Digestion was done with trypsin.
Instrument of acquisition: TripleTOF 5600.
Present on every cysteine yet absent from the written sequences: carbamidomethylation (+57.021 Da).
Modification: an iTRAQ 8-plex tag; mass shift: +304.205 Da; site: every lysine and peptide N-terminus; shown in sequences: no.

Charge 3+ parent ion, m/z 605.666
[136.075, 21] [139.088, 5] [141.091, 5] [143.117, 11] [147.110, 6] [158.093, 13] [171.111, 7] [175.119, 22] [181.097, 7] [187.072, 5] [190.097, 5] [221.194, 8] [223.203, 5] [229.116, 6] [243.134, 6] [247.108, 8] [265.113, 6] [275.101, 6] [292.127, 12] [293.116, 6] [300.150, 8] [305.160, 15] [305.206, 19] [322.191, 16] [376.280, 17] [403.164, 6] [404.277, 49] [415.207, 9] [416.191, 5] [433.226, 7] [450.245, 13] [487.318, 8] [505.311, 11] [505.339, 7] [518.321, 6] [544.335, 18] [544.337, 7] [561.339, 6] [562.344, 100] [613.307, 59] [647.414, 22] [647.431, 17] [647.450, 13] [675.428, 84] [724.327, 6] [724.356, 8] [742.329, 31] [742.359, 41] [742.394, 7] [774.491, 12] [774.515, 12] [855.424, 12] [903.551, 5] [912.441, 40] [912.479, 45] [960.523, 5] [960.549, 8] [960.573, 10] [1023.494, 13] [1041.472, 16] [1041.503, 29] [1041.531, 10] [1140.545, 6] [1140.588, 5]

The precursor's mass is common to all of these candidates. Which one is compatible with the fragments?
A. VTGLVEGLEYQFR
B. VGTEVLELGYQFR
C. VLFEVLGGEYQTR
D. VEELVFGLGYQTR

A - VTGLVEGLEYQFR. The b and y ion matches total 16 for A, 8 for B, 2 for C and 2 for D.

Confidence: near certain
Peaks accounted for:
  175.119 y1 +R
  322.191 y2 +F
  450.245 y3 +Q
  613.307 y4 +Y
  742.359 y5 +E
  855.424 y6 +L
  912.441 y7 +G
  1041.503 y8 +E
  1140.588 y9 +V
  404.277 b1 +V
  505.339 b2 +T
  562.344 b3 +G
  675.428 b4 +L
  774.491 b5 +V
  903.551 b6 +E
  960.573 b7 +G
  158.093 y1-17
  305.160 y2-17
  433.226 y3-17
  724.327 y5-18
  1023.494 y8-18
  487.318 b2-18
  544.337 b3-18
  376.280 a1
  143.117 internal-GL-28
  171.111 internal-GL
  187.072 internal-EG
  229.116 internal-VE
  243.134 internal-LE
  292.127 internal-YQ
  136.075 immonium Y